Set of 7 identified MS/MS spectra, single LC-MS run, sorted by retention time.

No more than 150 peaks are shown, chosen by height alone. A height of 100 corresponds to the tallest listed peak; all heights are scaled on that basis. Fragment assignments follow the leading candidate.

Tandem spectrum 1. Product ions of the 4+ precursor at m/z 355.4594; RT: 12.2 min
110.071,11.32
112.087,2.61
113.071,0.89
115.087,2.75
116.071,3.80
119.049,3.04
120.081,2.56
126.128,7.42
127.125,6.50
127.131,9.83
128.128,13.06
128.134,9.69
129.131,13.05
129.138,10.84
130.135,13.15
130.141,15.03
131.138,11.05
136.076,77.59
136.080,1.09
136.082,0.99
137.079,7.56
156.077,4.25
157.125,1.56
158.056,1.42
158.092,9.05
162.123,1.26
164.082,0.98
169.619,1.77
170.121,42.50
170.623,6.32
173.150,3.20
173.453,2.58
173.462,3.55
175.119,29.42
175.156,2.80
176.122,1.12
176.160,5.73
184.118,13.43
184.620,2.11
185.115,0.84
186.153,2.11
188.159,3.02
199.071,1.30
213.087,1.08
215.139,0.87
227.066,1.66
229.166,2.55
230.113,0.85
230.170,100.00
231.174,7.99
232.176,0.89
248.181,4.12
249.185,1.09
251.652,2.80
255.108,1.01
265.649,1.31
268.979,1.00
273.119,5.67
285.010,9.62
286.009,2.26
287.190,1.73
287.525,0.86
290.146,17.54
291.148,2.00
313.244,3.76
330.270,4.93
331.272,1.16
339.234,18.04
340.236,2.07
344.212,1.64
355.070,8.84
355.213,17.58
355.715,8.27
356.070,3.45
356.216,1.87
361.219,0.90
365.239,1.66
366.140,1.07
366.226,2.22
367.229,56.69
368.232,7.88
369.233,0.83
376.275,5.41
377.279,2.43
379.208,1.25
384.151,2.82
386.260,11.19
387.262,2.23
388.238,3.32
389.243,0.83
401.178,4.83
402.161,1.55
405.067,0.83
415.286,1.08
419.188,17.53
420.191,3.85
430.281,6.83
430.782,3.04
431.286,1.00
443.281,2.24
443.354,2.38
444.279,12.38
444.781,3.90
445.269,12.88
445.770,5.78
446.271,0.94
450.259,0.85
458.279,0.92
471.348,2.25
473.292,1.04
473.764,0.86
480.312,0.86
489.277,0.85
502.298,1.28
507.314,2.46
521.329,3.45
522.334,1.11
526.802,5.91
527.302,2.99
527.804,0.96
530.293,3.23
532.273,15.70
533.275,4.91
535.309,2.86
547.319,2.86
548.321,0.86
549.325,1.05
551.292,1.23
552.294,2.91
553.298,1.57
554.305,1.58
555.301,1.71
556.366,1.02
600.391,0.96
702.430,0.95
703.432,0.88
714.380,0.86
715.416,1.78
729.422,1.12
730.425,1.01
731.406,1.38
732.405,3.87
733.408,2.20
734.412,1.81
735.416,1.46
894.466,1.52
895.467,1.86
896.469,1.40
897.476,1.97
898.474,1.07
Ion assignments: y1 175.119 | y2 290.146 | y3 419.188 | y4 532.273 | y5^2 445.269 | y6^2 526.802 | b1 367.229 | b1^2 184.118 | b2 530.293 | b2^2 265.649 | b3^2 444.279 | y1-NH3 158.092 | y2-NH3 273.119 | y3-H2O 401.178 | y3-NH3 402.161 | a1 339.234 | a2 502.298 | int. K[+229.1629]I-CO 443.354 | int. K[+229.1629]I 471.348 | int. YK[+229.1629] 521.329 | int. K[+229.1629]IE 600.391 | int. K[+229.1629]IED 715.416 | H immonium 110.071 | R-NH3 immonium 112.087 | Y immonium 136.076 | cleaved tag 230.170 | tag reporter 126.128 | tag reporter 127.125 | tag reporter 127.131 | tag reporter 128.128 | tag reporter 128.134 | tag reporter 129.131 | tag reporter 129.138 | tag reporter 130.135 | tag reporter 130.141 | tag reporter 131.138 | Y immonium 13C 137.079 | y1 13C 176.122 | b1^2 13C 184.620 | cleaved tag 13C 231.174 | cleaved tag 13C2 232.176 | y2 13C 291.148 | a1 13C 340.236 | b1 13C 368.232 | b1 13C2 369.233 | y3 13C 420.191 | b3^2 13C 444.781 | y5^2 13C 445.770 | y5^2 13C2 446.271 | int. YK[+229.1629] 13C 522.334 | y6^2 13C 527.302 | y6^2 13C2 527.804 | y4 13C 533.275
Hits:
- [+229.1629]-HYK[+229.1629]IEDR (0.99)

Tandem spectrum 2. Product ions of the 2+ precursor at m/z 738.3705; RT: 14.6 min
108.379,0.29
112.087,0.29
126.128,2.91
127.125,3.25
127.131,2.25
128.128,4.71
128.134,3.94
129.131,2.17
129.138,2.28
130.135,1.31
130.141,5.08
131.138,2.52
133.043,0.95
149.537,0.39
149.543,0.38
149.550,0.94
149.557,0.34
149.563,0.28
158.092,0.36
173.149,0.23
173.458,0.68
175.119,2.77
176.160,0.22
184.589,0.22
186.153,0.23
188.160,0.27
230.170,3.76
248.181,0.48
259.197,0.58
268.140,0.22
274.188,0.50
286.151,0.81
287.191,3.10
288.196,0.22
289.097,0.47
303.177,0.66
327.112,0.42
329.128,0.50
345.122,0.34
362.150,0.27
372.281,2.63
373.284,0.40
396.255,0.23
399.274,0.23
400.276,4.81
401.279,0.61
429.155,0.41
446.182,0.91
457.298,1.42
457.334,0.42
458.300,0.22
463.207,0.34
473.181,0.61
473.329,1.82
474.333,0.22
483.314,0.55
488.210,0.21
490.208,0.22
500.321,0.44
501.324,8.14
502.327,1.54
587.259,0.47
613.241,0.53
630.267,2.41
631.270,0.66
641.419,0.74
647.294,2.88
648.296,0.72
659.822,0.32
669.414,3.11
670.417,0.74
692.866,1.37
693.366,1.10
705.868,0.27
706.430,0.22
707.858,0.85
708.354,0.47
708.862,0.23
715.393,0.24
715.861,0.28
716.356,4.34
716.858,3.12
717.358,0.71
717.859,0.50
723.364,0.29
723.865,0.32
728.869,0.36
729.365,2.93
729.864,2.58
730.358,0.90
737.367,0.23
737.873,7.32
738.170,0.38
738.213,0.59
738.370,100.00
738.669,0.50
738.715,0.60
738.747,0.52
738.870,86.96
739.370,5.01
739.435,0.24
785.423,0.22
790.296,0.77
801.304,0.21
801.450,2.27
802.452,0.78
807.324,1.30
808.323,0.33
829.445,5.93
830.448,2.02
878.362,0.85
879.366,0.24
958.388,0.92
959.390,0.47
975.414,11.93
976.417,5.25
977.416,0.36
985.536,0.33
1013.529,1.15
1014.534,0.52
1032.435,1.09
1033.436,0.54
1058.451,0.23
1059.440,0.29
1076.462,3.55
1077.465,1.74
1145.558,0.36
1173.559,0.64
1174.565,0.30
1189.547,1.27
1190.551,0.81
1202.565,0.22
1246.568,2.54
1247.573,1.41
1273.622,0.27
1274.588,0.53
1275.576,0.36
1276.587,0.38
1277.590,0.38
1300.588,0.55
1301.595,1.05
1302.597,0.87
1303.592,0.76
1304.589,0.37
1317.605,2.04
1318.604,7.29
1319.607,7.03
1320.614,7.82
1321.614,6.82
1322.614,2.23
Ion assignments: y1 175.119 | y2 303.177 | y3 463.207 | y5 647.294 | y6 807.324 | y7 878.362 | y8 975.414 | y8^2 488.210 | y9 1076.462 | y10 1189.547 | b1 287.191 | b2 400.276 | b3 501.324 | b5 669.414 | b6 829.445 | b8 1013.529 | b9 1173.559 | y1-NH3 158.092 | y2-NH3 286.151 | y3-NH3 446.182 | y5-NH3 630.267 | y6-NH3 790.296 | y8-NH3 958.388 | y9-H2O 1058.451 | y9-NH3 1059.440 | b3-H2O 483.314 | a1 259.197 | a2 372.281 | a3 473.329 | a5 641.419 | a6 801.450 | a8 985.536 | a9 1145.558 | precursor-H2O^2 729.365 | precursor^2 738.370 | int. C[+57.0215]Q 289.097 | int. C[+57.0215]PS-H2O 327.112 | int. PAC[+57.0215] 329.128 | int. C[+57.0215]PS 345.122 | int. PSC[+57.0215]Q 473.181 | R-NH3 immonium 112.087 | C(cam) immonium 133.043 | cleaved tag 230.170 | tag reporter 126.128 | tag reporter 127.125 | tag reporter 127.131 | tag reporter 128.128 | tag reporter 128.134 | tag reporter 129.131 | tag reporter 129.138 | tag reporter 130.135 | tag reporter 130.141 | tag reporter 131.138 | b1 13C 288.196 | a2 13C 373.284 | b2 13C 401.279 | a3 13C 474.333 | b3 13C 502.327 | y5-NH3 13C 631.270 | y5 13C 648.296 | b5 13C 670.417 | precursor-H2O^2 13C 729.864 | a6 13C 802.452 | y6 13C 808.323 | b6 13C 830.448 | y7 13C 879.366 | y8-NH3 13C 959.390 | y8 13C 976.417 | y8 13C2 977.416 | b8 13C 1014.534 | y9 13C 1077.465 | b9 13C 1174.565 | y10 13C 1190.551
Hits:
- [+229.1629]-GLTPAC[+57.0215]PSC[+57.0215]QR (0.99)

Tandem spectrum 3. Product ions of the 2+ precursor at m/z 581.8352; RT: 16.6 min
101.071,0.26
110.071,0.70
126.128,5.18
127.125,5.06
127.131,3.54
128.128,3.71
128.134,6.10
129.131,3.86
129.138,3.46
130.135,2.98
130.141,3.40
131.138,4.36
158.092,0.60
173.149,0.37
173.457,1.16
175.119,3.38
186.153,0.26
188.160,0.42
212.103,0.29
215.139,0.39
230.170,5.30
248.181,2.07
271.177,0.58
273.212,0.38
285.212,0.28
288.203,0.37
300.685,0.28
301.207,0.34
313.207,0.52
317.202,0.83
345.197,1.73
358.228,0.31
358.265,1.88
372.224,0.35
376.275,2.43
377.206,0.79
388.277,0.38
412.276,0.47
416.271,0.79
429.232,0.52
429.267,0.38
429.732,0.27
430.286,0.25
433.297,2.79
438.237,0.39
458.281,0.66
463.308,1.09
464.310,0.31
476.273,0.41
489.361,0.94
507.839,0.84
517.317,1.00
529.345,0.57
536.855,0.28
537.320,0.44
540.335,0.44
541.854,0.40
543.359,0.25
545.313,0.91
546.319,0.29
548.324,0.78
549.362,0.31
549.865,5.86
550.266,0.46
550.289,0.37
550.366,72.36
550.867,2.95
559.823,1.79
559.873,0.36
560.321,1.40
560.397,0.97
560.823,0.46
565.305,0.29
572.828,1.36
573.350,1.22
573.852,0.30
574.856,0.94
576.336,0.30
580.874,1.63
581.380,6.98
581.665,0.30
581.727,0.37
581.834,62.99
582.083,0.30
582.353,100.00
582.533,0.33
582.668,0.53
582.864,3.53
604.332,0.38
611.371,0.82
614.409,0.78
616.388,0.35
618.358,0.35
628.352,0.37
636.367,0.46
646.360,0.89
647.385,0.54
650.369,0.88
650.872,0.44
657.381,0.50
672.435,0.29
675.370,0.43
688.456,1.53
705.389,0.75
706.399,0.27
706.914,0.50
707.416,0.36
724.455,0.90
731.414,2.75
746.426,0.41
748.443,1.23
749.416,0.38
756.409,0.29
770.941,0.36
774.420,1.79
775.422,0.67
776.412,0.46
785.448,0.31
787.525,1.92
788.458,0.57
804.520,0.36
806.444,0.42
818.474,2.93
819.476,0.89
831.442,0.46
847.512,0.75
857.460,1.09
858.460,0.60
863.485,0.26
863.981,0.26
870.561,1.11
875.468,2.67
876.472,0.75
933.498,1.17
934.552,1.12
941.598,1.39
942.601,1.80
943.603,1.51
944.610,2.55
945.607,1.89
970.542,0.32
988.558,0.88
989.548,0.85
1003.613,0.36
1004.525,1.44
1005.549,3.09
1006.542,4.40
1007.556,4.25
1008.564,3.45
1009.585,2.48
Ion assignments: y1 175.119 | y2 288.203 | y5 618.358 | y6 705.389 | y7 818.474 | b1 345.197 | b2 458.281 | b3 545.313 | b4 646.360 | b5 774.420 | b6 875.468 | b7 988.558 | y1-NH3 158.092 | y2-NH3 271.177 | y3-NH3 372.224 | b4-H2O 628.352 | b5-H2O 756.409 | b6-H2O 857.460 | b7-H2O 970.542 | a1 317.202 | a2 430.286 | a5 746.426 | precursor-H2O^2 572.828 | precursor^2 581.834 | Q immonium 101.071 | cleaved tag 230.170 | tag reporter 126.128 | tag reporter 127.125 | tag reporter 127.131 | tag reporter 128.128 | tag reporter 128.134 | tag reporter 129.131 | tag reporter 129.138 | tag reporter 130.135 | tag reporter 130.141 | tag reporter 131.138 | b3 13C 546.319 | y6 13C 706.399 | b5 13C 775.422 | y7 13C 819.476 | b6-H2O 13C 858.460 | b6 13C 876.472
Hits:
- [+229.1629]-DLSTQTIR (0.90)

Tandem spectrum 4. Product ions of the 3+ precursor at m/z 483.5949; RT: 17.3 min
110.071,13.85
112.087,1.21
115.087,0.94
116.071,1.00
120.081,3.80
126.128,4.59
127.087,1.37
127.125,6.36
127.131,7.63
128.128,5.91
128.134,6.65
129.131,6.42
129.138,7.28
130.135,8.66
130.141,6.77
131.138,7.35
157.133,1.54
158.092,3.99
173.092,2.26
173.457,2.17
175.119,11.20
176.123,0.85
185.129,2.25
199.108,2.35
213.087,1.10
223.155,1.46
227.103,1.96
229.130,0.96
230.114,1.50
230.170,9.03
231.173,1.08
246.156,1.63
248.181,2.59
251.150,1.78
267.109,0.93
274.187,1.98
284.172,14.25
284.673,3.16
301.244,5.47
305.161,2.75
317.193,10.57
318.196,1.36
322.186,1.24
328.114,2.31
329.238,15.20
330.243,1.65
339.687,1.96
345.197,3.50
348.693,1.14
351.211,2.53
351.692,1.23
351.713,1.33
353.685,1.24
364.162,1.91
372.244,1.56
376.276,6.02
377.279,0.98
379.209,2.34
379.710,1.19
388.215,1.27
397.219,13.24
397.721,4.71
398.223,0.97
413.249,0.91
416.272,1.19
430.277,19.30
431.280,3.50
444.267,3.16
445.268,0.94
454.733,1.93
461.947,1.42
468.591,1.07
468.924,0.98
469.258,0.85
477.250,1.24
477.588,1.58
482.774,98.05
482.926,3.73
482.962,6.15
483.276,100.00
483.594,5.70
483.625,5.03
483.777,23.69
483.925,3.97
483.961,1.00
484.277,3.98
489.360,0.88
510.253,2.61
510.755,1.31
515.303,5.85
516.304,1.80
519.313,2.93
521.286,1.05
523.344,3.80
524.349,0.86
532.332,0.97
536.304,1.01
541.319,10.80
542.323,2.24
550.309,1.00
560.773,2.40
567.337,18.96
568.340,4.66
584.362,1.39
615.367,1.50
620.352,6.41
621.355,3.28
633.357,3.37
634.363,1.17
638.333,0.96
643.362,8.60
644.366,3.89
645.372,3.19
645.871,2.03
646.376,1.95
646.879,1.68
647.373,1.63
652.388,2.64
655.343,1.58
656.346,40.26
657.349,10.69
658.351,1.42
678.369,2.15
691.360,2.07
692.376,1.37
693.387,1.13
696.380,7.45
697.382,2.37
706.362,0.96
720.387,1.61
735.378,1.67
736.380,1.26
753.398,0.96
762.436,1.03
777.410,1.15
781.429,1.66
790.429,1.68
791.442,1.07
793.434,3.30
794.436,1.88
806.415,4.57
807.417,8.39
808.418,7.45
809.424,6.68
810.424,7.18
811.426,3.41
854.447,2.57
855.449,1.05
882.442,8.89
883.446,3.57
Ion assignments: y1 175.119 | y2 246.156 | y3 317.193 | y4 430.277 | y5 567.337 | y5^2 284.172 | y6 696.380 | y6^2 348.693 | y7 793.434 | y7^2 397.219 | y8^2 454.733 | y10^2 560.773 | b1 329.238 | b3 541.319 | b4 656.346 | b5 753.398 | b6 882.442 | b7^2 510.253 | y1-NH3 158.092 | y2-NH3 229.130 | y4-NH3 413.249 | y5-NH3 550.309 | y6-H2O 678.369 | y6-H2O^2 339.687 | y7-H2O^2 388.215 | b4-H2O 638.333 | a1 301.244 | a6 854.447 | precursor-H2O^3 477.588 | precursor^3 483.594 | int. LA-CO 157.133 | int. LA 185.129 | int. PE-CO 199.108 | int. PD 213.087 | int. HL-CO 223.155 | int. PE 227.103 | int. HL 251.150 | int. EH 267.109 | int. HLA 322.186 | int. PDD 328.114 | int. PEH 364.162 | H immonium 110.071 | R-NH3 immonium 112.087 | cleaved tag 230.170 | tag reporter 126.128 | tag reporter 127.125 | tag reporter 127.131 | tag reporter 128.128 | tag reporter 128.134 | tag reporter 129.131 | tag reporter 129.138 | tag reporter 130.135 | tag reporter 130.141 | tag reporter 131.138 | y1 13C 176.123 | cleaved tag 13C 231.173 | y5^2 13C 284.673 | y3 13C 318.196 | b1 13C 330.243 | y7^2 13C 397.721 | y7^2 13C2 398.223 | y4 13C 431.280 | precursor^3 13C 483.925 | b7^2 13C 510.755 | b3 13C 542.323 | y5 13C 568.340 | b4 13C 657.349 | b4 13C2 658.351 | y6 13C 697.382 | y7 13C 794.436 | a6 13C 855.449 | b6 13C 883.446
Hits:
- [+229.1629]-VPDDPEHLAAR (0.99)

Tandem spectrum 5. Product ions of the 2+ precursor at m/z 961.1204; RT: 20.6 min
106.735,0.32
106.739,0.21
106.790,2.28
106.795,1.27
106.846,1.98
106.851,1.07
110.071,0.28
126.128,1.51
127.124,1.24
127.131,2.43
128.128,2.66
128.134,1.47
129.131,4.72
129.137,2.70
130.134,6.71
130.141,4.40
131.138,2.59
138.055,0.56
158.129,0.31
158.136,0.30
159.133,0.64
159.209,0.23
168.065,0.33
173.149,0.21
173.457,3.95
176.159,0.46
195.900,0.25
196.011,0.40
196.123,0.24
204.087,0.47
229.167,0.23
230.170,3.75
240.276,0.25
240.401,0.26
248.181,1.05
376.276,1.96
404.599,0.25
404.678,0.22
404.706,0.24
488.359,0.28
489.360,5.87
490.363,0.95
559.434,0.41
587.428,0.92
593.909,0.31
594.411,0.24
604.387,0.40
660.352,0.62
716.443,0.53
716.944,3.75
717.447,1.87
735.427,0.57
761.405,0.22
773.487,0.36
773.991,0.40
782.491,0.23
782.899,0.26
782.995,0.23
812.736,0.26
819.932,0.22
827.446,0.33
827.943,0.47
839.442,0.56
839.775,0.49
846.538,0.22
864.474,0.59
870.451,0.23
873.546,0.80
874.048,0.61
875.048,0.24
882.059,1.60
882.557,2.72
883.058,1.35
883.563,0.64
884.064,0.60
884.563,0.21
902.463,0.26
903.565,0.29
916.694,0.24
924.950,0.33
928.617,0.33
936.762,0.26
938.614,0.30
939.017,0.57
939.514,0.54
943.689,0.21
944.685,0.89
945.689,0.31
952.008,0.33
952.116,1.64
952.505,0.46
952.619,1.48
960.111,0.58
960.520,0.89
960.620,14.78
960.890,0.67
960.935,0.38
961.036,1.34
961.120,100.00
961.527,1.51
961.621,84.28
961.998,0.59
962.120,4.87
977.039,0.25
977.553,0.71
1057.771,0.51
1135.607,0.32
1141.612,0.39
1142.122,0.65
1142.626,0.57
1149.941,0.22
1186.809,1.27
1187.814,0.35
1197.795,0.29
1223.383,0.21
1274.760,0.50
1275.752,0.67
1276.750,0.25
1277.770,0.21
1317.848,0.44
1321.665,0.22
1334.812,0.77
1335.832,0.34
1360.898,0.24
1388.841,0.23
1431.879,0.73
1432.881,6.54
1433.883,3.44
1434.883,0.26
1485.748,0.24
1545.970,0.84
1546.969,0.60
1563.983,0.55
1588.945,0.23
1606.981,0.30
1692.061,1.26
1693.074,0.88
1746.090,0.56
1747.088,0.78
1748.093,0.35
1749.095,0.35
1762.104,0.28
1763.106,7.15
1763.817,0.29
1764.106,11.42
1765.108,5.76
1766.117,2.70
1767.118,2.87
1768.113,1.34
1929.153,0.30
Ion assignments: y1 376.276 | y2 489.360 | y3 604.387 | y4 735.427 | y5 864.474 | y6 977.553 | y7 1334.812 | b1 587.428 | b2 944.685 | b3 1057.771 | b4 1186.809 | b4^2 593.909 | b5 1317.848 | b6 1432.881 | b6^2 716.944 | b7 1545.970 | b7^2 773.487 | a1 559.434 | a2 916.694 | precursor-H2O^2 952.116 | precursor^2 961.120 | cleaved tag 230.170 | tag reporter 126.128 | tag reporter 127.124 | tag reporter 127.131 | tag reporter 128.128 | tag reporter 128.134 | tag reporter 129.131 | tag reporter 129.137 | tag reporter 130.134 | tag reporter 130.141 | tag reporter 131.138 | y2 13C 490.363 | b4^2 13C 594.411 | b6^2 13C 717.447 | b7^2 13C 773.991 | b2 13C 945.689 | precursor-H2O^2 13C 952.619 | precursor^2 13C 961.621 | precursor^2 13C2 962.120 | b4 13C 1187.814 | b6 13C 1433.883 | b6 13C2 1434.883 | b7 13C 1546.969
Hits:
- [+229.1629]-K[+229.1629]K[+229.1629]LEMDLK[+229.1629] (0.99)

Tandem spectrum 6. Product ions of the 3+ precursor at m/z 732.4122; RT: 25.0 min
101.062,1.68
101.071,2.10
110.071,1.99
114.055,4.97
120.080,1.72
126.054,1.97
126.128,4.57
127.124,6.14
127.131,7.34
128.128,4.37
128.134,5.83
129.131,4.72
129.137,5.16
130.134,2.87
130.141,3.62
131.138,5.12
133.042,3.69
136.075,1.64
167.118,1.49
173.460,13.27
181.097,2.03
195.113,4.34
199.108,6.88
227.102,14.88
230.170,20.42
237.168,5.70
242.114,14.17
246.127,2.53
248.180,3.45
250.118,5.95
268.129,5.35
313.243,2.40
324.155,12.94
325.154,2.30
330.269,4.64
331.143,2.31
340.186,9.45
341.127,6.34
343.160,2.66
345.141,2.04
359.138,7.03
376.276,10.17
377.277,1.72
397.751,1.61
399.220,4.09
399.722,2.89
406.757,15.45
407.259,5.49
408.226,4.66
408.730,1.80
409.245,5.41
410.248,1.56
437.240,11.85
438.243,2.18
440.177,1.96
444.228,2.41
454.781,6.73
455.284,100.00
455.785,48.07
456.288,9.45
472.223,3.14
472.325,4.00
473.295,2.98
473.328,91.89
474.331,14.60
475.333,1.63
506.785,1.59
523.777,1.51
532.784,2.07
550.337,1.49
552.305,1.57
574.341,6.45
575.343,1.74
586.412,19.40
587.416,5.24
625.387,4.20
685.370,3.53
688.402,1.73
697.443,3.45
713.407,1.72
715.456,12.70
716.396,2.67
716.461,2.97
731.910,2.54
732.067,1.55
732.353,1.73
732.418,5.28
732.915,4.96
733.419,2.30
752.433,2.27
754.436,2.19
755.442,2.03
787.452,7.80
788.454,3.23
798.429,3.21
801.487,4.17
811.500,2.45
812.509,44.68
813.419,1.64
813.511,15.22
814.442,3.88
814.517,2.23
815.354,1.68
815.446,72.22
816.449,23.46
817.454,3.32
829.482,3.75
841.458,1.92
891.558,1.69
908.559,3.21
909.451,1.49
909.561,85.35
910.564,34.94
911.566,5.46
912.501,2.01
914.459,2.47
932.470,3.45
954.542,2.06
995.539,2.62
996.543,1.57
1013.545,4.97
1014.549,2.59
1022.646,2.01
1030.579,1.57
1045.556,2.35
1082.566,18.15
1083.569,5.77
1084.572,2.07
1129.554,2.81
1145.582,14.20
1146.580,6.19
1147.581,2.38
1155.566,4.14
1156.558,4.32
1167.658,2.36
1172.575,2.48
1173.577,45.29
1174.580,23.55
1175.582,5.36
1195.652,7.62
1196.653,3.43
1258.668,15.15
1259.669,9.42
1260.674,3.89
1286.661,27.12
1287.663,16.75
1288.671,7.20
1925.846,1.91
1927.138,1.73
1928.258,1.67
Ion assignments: y1 376.276 | y2 473.328 | y2^2 237.168 | y3 586.412 | y4 715.456 | y5 812.509 | y5^2 406.757 | y6 909.561 | y6^2 455.284 | y7 1022.646 | b1 114.055 | b2 242.114 | b3 343.160 | b5 815.446 | b5^2 408.226 | b6 912.501 | b7 1013.545 | b8 1173.577 | b9 1286.661 | y4-H2O 697.443 | y5-H2O^2 397.751 | y6-H2O 891.558 | b4-H2O 440.177 | b5-H2O^2 399.220 | b7-H2O 995.539 | b8-H2O 1155.566 | b8-NH3 1156.558 | a5 787.452 | a8 1145.582 | a9 1258.668 | int. PP-CO 167.118 | int. PT-H2O 181.097 | int. PP 195.113 | int. PT 199.108 | int. PE 227.102 | int. PPE 324.155 | int. PEL 340.186 | int. PTC[+57.0215]-H2O 341.127 | int. QTD 345.141 | int. PTC[+57.0215] 359.138 | int. IPPE 437.240 | int. PTC[+57.0215]I 472.223 | int. DK[+229.1629] 473.295 | int. TDK[+229.1629] 574.341 | int. K[+229.1629]PTC[+57.0215] 716.396 | Q immonium 101.071 | C(cam) immonium 133.042 | cleaved tag 230.170 | tag reporter 126.128 | tag reporter 127.124 | tag reporter 127.131 | tag reporter 128.128 | tag reporter 128.134 | tag reporter 129.131 | tag reporter 129.137 | tag reporter 130.134 | tag reporter 130.141 | tag reporter 131.138 | y1 13C 377.277 | b5-H2O^2 13C 399.722 | y5^2 13C 407.259 | b5^2 13C 408.730 | int. IPPE 13C 438.243 | y6^2 13C 455.785 | y6^2 13C2 456.288 | y2 13C 474.331 | y2 13C2 475.333 | int. TDK[+229.1629] 13C 575.343 | y3 13C 587.416 | y4 13C 716.461 | a5 13C 788.454 | y5 13C 813.511 | y5 13C2 814.517 | b5 13C 816.449 | b5 13C2 817.454 | y6 13C 910.564 | y6 13C2 911.566 | b7-H2O 13C 996.543 | b7 13C 1014.549 | a8 13C 1146.580 | a8 13C2 1147.581 | b8 13C 1174.580 | b8 13C2 1175.582 | a9 13C 1259.669 | a9 13C2 1260.674 | b9 13C 1287.663 | b9 13C2 1288.671
Hits:
- [+42.0106]-AQTDK[+229.1629]PTC[+57.0215]IPPELPK[+229.1629] (0.99)

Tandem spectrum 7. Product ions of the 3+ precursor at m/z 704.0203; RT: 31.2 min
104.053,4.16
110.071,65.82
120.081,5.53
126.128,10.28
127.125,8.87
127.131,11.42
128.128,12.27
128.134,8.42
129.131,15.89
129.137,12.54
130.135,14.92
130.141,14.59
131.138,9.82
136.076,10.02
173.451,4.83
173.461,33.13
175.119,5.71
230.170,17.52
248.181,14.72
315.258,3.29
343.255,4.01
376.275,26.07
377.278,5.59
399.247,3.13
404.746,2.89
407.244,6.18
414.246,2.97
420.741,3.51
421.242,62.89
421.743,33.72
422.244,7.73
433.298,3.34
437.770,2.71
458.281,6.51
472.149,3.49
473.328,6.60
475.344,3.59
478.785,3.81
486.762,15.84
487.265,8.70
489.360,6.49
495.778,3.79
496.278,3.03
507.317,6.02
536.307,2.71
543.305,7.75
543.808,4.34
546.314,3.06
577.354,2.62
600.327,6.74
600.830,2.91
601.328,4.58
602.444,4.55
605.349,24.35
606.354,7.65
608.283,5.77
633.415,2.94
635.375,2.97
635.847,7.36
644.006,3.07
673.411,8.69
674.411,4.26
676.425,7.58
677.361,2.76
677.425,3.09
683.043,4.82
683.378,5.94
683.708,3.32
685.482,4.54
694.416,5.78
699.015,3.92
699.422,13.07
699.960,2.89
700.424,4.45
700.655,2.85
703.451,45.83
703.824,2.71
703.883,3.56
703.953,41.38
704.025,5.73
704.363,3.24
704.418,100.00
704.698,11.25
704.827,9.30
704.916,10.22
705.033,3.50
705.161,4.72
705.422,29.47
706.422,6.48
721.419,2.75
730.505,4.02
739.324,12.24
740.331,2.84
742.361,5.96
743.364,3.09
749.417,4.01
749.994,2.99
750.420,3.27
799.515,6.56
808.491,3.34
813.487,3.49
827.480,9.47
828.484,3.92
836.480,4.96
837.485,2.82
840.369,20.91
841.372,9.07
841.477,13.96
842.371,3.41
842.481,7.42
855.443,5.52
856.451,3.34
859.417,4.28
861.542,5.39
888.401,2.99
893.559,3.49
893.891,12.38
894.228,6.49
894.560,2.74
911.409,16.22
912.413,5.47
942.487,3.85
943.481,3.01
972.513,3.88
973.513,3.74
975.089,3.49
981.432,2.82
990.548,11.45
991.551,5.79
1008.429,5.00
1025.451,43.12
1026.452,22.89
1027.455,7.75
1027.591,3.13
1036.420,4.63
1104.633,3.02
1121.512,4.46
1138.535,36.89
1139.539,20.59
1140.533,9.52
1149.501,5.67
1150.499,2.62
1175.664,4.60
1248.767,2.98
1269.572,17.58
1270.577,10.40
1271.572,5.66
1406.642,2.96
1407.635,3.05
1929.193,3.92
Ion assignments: y1 175.119 | y5 608.283 | y6 739.324 | y7 840.369 | y8 911.409 | y9 1025.451 | y10 1138.535 | y11 1269.572 | y12 1406.642 | b2 458.281 | b3 605.349 | b5 841.477 | b5^2 421.242 | b6 972.513 | b6^2 486.762 | b7^2 543.305 | b8^2 600.327 | b9^2 635.847 | y9-NH3 1008.429 | y10-NH3 1121.512 | b10-H2O^2 677.361 | a3 577.354 | a5 813.487 | precursor^3 704.025 | M immonium 104.053 | H immonium 110.071 | F immonium 120.081 | cleaved tag 230.170 | tag reporter 126.128 | tag reporter 127.125 | tag reporter 127.131 | tag reporter 128.128 | tag reporter 128.134 | tag reporter 129.131 | tag reporter 129.137 | tag reporter 130.135 | tag reporter 130.141 | tag reporter 131.138 | b5^2 13C 421.743 | b5^2 13C2 422.244 | b6^2 13C 487.265 | b7^2 13C 543.808 | b8^2 13C 600.830 | b3 13C 606.354 | precursor^3 13C 704.363 | y6 13C 740.331 | y7 13C 841.372 | y7 13C2 842.371 | b5 13C 842.481 | y8 13C 912.413 | b6 13C 973.513 | y9 13C 1026.452 | y9 13C2 1027.455 | y10 13C 1139.539 | y10 13C2 1140.533 | y11 13C 1270.577 | y11 13C2 1271.572 | y12 13C 1407.635
Hits:
- [+229.1629]-VEFVHMLNATMC[+57.0215]ATTR (0.99)

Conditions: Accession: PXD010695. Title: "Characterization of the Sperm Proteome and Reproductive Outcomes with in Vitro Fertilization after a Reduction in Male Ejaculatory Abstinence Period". Sample organism: Homo sapiens. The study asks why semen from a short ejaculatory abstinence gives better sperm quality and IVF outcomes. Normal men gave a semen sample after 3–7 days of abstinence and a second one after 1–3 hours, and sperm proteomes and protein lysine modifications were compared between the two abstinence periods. The protease here was trypsin. Fragmentation by HCD; spectra measured on Orbitrap Fusion.